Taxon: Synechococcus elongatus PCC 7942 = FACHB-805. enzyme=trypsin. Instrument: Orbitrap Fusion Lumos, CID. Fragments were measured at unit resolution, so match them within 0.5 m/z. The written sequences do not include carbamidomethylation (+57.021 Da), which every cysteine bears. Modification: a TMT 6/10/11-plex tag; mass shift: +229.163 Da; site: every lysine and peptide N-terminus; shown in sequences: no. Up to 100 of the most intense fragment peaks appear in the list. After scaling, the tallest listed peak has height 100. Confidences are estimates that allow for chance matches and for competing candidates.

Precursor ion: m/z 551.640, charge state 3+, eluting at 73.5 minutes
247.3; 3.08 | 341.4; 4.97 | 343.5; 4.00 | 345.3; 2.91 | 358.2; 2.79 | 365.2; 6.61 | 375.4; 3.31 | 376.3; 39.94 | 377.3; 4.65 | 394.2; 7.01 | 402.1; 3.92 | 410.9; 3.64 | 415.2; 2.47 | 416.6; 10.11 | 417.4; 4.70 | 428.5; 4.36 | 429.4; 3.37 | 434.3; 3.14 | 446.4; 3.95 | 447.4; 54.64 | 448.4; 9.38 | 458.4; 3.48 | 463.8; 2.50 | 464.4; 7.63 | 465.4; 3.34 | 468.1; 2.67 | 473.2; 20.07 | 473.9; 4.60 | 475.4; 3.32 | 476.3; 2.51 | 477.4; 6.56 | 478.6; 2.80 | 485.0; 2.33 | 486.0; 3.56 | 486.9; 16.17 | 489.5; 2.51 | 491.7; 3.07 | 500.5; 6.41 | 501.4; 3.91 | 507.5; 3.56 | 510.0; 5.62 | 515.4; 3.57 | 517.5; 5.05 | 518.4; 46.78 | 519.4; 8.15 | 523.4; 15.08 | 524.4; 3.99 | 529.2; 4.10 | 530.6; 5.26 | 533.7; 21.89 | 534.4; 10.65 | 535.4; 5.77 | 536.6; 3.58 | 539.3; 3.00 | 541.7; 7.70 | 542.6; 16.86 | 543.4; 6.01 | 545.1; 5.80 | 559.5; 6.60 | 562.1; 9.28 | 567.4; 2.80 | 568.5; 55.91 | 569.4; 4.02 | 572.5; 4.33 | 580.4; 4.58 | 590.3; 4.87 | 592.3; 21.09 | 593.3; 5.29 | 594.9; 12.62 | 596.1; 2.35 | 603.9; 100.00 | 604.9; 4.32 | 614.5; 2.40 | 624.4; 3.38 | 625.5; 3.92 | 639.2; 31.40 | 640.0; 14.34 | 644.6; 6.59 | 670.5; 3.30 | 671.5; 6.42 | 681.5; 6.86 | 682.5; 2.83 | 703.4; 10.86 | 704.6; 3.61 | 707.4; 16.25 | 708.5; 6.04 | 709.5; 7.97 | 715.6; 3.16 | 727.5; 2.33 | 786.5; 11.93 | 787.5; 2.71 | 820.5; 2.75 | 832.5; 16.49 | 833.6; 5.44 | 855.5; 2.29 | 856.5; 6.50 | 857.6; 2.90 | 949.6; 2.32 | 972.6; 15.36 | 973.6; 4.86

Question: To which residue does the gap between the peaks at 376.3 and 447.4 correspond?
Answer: Here the gap is 71.1, a match for alanine (A) with its residue mass of 71.0.

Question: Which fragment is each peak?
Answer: 376.3 is y1 +K, 447.4 is y2 +A, 518.4 is y3 +A, 681.5 is y4 +Y, 671.5 is b4, 786.5 is b5 +D, 972.6 is b6 +W, 486.9 is b6²⁺, 568.5 is b7²⁺ +Y, 603.9 is b8²⁺ +A, 639.2 is b9²⁺ +A, 594.9 is b8-H2O²⁺, 377.3 is y1 13C, 448.4 is y2 13C, 519.4 is y3 13C, 682.5 is y4 13C, 787.5 is b5 13C, 973.6 is b6 13C

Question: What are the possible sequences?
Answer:
  EQAIDWYAAK | high